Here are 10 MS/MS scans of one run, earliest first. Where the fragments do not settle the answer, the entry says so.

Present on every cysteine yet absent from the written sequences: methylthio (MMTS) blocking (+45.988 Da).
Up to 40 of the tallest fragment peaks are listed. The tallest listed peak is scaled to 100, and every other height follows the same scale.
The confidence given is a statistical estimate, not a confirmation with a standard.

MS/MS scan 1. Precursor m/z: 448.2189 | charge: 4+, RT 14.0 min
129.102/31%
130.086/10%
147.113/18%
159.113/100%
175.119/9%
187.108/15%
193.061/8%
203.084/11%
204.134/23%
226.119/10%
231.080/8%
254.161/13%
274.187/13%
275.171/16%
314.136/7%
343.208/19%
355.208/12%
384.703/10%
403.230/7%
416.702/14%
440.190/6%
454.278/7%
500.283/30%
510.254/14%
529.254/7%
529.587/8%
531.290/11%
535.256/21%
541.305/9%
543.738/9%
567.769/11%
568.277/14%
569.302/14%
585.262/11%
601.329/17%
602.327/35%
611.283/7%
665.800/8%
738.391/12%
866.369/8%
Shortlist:
1) SVRPESN[Deamidated]GSHHTPQAGK, probability 98%
Elemental formula: C73H116N26O27 | Stretches of unproven order: P4-E5, G8-H10
Fragment ions: 129.102 y1-H2O, 130.086 y1-NH3, 147.113 y1, 159.113 a2, 187.108 b2, 204.134 y2, 226.119 PQ internal, 254.161 RP internal, 275.171 y3, 314.136 PES internal, 343.208 b3, 403.230 y4, 500.283 y5, 510.254 y10++, 535.256 y15+++, 541.305 a5, 567.769 y11++, 568.277 y16+++, 569.302 b5, 601.329 y6, 611.283 y12++, 738.391 y7

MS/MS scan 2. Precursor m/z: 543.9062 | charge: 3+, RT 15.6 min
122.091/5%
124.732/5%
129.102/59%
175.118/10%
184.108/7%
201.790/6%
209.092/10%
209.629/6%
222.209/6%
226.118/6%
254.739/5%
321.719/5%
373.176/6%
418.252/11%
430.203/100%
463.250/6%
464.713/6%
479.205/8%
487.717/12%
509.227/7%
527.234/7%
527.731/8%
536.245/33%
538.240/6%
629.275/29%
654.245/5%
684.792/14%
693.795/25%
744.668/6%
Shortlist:
1) DKEGEPN[Deamidated]GGPDDSRR, probability 98%
Elemental formula: C63H100N22O29 | Stretches of unproven order: D1-K2, G4-E5, G8-D12, S13-R14
Fragment ions: 175.118 y1, 209.629 y3++, 226.118 b2-H2O, 418.252 y3, 430.203 y8++, 479.205 y9-NH3++, 487.717 y9++, 527.234 y10-H2O++, 527.731 y10-NH3++, 536.245 y10++, 629.275 y12++, 684.792 y13-H2O++, 693.795 y13++

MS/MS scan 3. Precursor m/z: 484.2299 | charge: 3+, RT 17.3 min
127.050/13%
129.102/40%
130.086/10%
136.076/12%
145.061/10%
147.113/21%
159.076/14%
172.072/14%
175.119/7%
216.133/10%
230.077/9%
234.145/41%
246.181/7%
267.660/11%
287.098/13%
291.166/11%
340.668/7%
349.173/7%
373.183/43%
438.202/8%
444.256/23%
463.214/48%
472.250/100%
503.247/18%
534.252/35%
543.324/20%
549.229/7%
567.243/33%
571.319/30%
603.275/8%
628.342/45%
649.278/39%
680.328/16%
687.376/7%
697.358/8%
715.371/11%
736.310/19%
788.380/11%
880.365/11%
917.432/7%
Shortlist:
1) RSEVVGSSN[Deamidated]AGGDSK, probability 99%
Elemental formula: C56H95N19O26 | Stretches of unproven order: R1-E3
Fragment ions: 127.050 GS-H2O internal, 129.102 y1-H2O, 130.086 y1-NH3, 145.061 GS internal, 147.113 y1, 216.133 y2-H2O, 230.077 GGD internal, 234.145 y2, 349.173 y3, 373.183 b3, 444.256 a4, 463.214 y5, 472.250 b4, 534.252 y6, 543.324 a5, 571.319 b5, 628.342 b6, 649.278 y7, 687.376 a7, 697.358 b7-H2O, 715.371 b7, 736.310 y8, 880.365 y10, 917.432 b9

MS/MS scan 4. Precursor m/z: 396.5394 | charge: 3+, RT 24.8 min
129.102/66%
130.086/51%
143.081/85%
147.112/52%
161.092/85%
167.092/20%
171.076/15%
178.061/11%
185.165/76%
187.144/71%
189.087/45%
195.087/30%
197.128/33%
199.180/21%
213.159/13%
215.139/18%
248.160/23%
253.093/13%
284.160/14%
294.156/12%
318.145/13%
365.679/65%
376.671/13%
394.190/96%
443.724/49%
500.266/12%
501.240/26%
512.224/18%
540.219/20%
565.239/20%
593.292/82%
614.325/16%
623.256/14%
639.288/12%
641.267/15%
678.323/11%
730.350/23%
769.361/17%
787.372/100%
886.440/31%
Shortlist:
1) STLVGHDT[Dehydrated]FTK, probability 60%
2) STLVGHD[Dehydrated]TFTK, probability 25%
Positional isomers that this scan does not fully resolve.
Fragment ions (top candidate): 129.102 y1-H2O, 130.086 y1-NH3, 147.112 y1, 161.092 a2, 167.092 GH-CO internal, 171.076 b2-H2O, 185.165 LV-CO internal, 187.144 TL-CO internal, 189.087 b2, 195.087 GH internal, 197.128 TL-H2O internal, 213.159 LV internal, 215.139 TL internal, 248.160 y2, 253.093 HD internal, 284.160 b3-H2O, 294.156 VGH internal, 365.679 y6++, 394.190 y7++, 443.724 y8++, 500.266 y9++, 593.292 y5, 730.350 y6, 769.361 y7-H2O, 787.372 y7, 886.440 y8

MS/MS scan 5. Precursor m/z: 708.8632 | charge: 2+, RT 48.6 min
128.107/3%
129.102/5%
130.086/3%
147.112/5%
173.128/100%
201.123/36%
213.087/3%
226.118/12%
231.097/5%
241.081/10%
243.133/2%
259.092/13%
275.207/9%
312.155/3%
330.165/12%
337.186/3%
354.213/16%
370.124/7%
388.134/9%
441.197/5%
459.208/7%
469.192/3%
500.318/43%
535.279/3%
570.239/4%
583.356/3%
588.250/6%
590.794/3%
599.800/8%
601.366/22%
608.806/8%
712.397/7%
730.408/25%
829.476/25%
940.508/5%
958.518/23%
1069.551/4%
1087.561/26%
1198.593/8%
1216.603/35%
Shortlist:
1) SIEEEVETPQKK, probability 99%
Elemental formula: C60H101N15O24 | Stretches of unproven order: S1-I2, P9-Q10
Fragment ions: 129.102 y1-H2O, 130.086 y1-NH3, 147.112 y1, 173.128 a2, 201.123 b2, 213.087 ET-H2O internal, 226.118 PQ internal, 231.097 ET internal, 241.081 EE-H2O internal, 243.133 IE internal, 259.092 EE internal, 275.207 y2, 312.155 b3-H2O, 330.165 b3, 354.213 PQK internal, 370.124 EEE-H2O internal, 388.134 EEE internal, 441.197 b4-H2O, 459.208 b4, 500.318 y4, 535.279 y9-H2O++, 570.239 b5-H2O, 583.356 y5-H2O, 588.250 b5, 599.800 y10-H2O++, 601.366 y5, 608.806 y10++, 712.397 y6-H2O, 730.408 y6, 829.476 y7, 940.508 y8-H2O, 958.518 y8, 1069.551 y9-H2O, 1087.561 y9, 1198.593 y10-H2O, 1216.603 y10

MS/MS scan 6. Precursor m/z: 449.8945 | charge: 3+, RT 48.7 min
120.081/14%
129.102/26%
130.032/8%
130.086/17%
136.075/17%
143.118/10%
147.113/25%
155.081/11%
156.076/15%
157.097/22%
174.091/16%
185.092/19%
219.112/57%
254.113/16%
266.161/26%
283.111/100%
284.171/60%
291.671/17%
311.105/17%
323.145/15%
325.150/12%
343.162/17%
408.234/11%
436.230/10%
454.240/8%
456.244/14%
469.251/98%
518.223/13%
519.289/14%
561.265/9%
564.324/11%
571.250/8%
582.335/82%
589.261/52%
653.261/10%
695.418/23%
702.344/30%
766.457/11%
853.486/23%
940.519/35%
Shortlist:
1) M[Oxidation]YPSSALLGQHK, probability 99%
Elemental formula: C59H94N16O18S | Stretches of unproven order: M1-Y2, G9-Q10
Fragment ions: 129.102 y1-H2O, 130.086 y1-NH3, 136.075 immonium Y, 147.113 y1, 157.097 PS-CO internal, 185.092 PS internal, 266.161 y2-H2O, 283.111 a2, 284.171 y2, 291.671 y5++, 311.105 b2, 323.145 GQH internal, 343.162 PSSA internal, 436.230 LGQH internal, 456.244 PSSAL internal, 469.251 y4, 518.223 b5-CH4SO, 519.289 y10++, 582.335 y5, 589.261 b6-CH4SO, 653.261 b6, 695.418 y6, 702.344 b7-CH4SO, 766.457 y7, 853.486 y8, 940.519 y9

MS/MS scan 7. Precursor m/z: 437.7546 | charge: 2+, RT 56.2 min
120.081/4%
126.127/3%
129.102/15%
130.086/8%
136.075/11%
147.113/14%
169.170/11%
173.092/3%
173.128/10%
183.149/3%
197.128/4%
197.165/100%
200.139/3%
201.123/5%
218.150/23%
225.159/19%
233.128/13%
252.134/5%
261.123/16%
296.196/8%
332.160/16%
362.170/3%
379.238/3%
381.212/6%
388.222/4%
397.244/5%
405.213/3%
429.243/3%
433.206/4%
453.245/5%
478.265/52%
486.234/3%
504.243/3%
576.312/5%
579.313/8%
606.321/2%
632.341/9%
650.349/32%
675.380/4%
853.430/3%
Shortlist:
1) [Delta:H(2)C(2)]-VVATPYAK, probability 80%
Fragment ions: 129.102 y1-H2O, 130.086 y1-NH3, 136.075 immonium Y, 147.113 y1, 173.092 AT internal, 197.165 a2, 200.139 y2-H2O, 201.123 y2-NH3, 218.150 y2, 225.159 b2, 233.128 PY-CO internal, 261.123 PY internal, 296.196 b3, 332.160 PYA internal, 362.170 TPY internal, 381.212 y3, 397.244 b4, 429.243 prec-NH3++, 433.206 ATPY internal, 478.265 y4, 579.313 y5, 632.341 y6-H2O, 650.349 y6

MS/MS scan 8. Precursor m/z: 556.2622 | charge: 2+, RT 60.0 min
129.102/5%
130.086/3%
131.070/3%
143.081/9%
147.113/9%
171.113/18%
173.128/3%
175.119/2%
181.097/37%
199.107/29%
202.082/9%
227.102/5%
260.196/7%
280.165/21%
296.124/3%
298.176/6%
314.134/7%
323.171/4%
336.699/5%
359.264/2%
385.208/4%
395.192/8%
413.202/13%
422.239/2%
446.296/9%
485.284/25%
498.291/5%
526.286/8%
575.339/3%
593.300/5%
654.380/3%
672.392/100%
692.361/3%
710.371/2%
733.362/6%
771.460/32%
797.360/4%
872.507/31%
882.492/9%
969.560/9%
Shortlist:
1) SNLGM[Oxidation]FGVDR, probability 55%
Fragment ions: 175.119 y1, 202.082 b2, 593.300 y5, 733.362 y7-CH4SO, 797.360 y7

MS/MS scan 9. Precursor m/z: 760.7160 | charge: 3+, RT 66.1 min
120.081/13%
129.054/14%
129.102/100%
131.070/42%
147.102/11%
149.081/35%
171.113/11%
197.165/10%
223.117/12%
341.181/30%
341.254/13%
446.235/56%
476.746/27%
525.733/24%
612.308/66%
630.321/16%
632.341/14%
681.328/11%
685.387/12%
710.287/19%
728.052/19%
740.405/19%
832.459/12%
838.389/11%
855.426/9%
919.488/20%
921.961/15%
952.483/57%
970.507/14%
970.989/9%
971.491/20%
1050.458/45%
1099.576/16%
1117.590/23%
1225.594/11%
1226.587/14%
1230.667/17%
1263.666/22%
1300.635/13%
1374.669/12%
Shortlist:
1) KLVSEQFSPTLPDKPS[Phospho]PSSR, probability 98%
Elemental formula: C97H159N26O35P | Stretches of unproven order: K1-V3, S4-Q6, P9-T10, P12-D13, P15-S16, P17-R20
Fragment ions: 120.081 immonium F, 341.181 PDK internal, 341.254 b3, 446.235 y4, 476.746 y9-H3PO4++, 525.733 y9++, 612.308 y6-H3PO4, 632.341 y12-H3PO4++, 681.328 y12++, 685.387 b6, 710.287 y6, 728.052 prec-H3PO4+++, 740.405 y7-H3PO4, 832.459 b7, 838.389 y7, 855.426 y8-H3PO4, 919.488 b8, 952.483 y9-H3PO4, 970.989 y18-H3PO4++, 971.491 y18-H3PO4++ 13C, 1050.458 y9, 1099.576 b10-H2O, 1117.590 b10, 1230.667 b11, 1263.666 y12-H3PO4

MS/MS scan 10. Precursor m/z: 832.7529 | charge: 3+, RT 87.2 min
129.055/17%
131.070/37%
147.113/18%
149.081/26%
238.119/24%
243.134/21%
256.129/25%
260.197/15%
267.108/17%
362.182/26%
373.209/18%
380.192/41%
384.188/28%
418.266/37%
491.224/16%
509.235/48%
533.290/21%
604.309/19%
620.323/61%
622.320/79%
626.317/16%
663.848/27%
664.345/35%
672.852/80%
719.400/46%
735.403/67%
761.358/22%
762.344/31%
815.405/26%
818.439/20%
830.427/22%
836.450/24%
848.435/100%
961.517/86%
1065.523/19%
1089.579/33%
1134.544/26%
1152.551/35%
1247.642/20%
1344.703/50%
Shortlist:
1) ELHELLTNN[Deamidated]SPGTQLEVSDGTLK, probability 55%
2) ELHELLTN[Deamidated]NSPGTQLEVSDGTLK, probability 45%
Positional isomers that this scan does not fully resolve.
Fragment ions (top candidate): 147.113 y1, 238.119 PGT-H2O internal, 243.134 b2, 256.129 PGT internal, 260.197 y2, 267.108 HE internal, 362.182 b3-H2O, 380.192 b3, 384.188 PGTQ internal, 418.266 y4, 491.224 b4-H2O, 509.235 b4, 533.290 y5, 604.309 b5-H2O, 620.323 y6, 622.320 b5, 626.317 PGTQLE internal, 663.848 y13-H2O++, 664.345 y13-NH3++, 672.852 y13++, 735.403 b6, 818.439 b7-H2O, 830.427 y8-H2O, 836.450 b7, 848.435 y8, 961.517 y9, 1065.523 b9, 1089.579 y10, 1134.544 b10-H2O, 1152.551 b10, 1247.642 y12, 1344.703 y13

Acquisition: The sample comes from Marchantia polymorpha. The proteins were cleaved with trypsin. Instrument: Orbitrap Exploris 480; fragmentation: HCD.